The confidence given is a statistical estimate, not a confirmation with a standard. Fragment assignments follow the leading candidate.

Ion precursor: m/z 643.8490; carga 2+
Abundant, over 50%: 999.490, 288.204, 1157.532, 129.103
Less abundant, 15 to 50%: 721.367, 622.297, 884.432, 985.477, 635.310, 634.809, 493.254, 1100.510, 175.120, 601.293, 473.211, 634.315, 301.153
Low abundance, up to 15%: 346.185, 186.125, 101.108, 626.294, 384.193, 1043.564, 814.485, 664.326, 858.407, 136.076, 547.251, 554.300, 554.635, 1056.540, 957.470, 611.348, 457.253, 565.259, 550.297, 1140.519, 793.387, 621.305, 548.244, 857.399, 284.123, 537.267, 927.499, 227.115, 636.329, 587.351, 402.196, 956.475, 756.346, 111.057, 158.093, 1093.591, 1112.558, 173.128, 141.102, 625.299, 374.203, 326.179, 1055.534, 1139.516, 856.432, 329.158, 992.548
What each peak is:
y1 +R	175.120
y2 +L	288.204
y5 +ALD	587.351
y7 +QV	814.485
y9 +ND	1043.564
b4	473.211
b9	999.490
b10 +L	1112.558
y1-NH3	158.093
b2-NH3	227.115
Assignment: SRNDQVALDLR
Confidence: 99%
PTMs: none; Formula: C52H91N19O19; Calculated mass: 1285.6739 Da; Precursor mass error: +7.4 ppm; Explained intensity: 29%; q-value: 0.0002; Protein match: Argininosuccinate lyase (argH, A0A8S0WM05); Position in protein: 107-117; Species: Acididesulfobacillus acetoxydans; Order taken from the database: S1-R2, N3-D4, Q5-V6, A7-D9
Looks chimeric with: KGDTYVEFGGGR [z=2] - b2 186.125, b3 301.153, y4 346.185, y5 493.254, y6 622.297, y7 721.367, y8 884.432, y9 985.477, y10 1100.510, y11 1157.532

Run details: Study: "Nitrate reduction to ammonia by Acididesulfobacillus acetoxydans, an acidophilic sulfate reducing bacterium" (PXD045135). The sample derives from Acididesulfobacillus acetoxydans. Sample details: strain: DSM 29876; material: cells; medium: anoxic basal medium with glycerol and yeast extract; time: mid-exponential phase; treatment: nitrate as electron acceptor (20 mM nitrate). Digestion enzyme: trypsin. Tandem mass spectra were obtained on Orbitrap Exploris 480 by means of HCD fragmentation.